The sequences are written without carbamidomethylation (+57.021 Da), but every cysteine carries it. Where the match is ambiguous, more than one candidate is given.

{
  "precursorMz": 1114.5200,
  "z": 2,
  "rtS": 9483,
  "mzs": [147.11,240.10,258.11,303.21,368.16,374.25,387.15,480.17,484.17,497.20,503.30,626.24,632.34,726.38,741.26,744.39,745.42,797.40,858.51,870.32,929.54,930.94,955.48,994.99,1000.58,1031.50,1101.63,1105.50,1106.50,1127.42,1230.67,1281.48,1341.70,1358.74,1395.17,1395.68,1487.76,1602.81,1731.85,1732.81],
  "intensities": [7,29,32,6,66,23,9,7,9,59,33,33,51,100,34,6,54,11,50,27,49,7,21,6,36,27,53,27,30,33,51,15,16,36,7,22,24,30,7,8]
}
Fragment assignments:
| m/z | ion |
|---|---|
| 147.11 | y1+ |
| 240.10 | b2+ |
| 258.11 | QE internal |
| 303.21 | y2+ |
| 368.16 | b3+ |
| 374.25 | y3+ |
| 387.15 | QEE internal |
| 480.17 | b4-NH3+ |
| 497.20 | b4+ |
| 503.30 | y4+ |
| 626.24 | b5+ |
| 632.34 | y5+ |
| 741.26 | b6+ |
| 744.39 | y13++ |
| 745.42 | y6+ |
| 858.51 | y7+ |
| 870.32 | b7+ |
| 929.54 | y8+ |
| 930.94 | y16++ |
| 994.99 | y17++ |
| 1000.58 | y9+ |
| 1101.63 | y10+ |
| 1105.50 | precursor-H2O++ |
| 1127.42 | b9+ |
| 1230.67 | y11+ |
| 1281.48 | b11-H2O+ |
| 1341.70 | y12-NH3+ |
| 1358.74 | y12+ |
| 1487.76 | y13+ |
| 1602.81 | y14+ |
| 1731.85 | y15+ |
Rank 1: (pyro)-QQQEEDEQETAALLEEARK, probability 99%
PTMs: cyclisation to pyroglutamate on the N-terminus | Theoretical neutral mass: 2227.0240 Da | Mass error: +0.6 ppm | Taxon: Homo sapiens | Observed mass: 2227.025 Da | Order not shown by the fragments: Q1-Q2

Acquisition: The specimen is from Homo sapiens. Conditions of this sample: strain: HEK293T; material: cells; method: Q Exactive, data-dependent MS/MS. The proteins underwent trypsin digestion. The fragmentation method was HCD.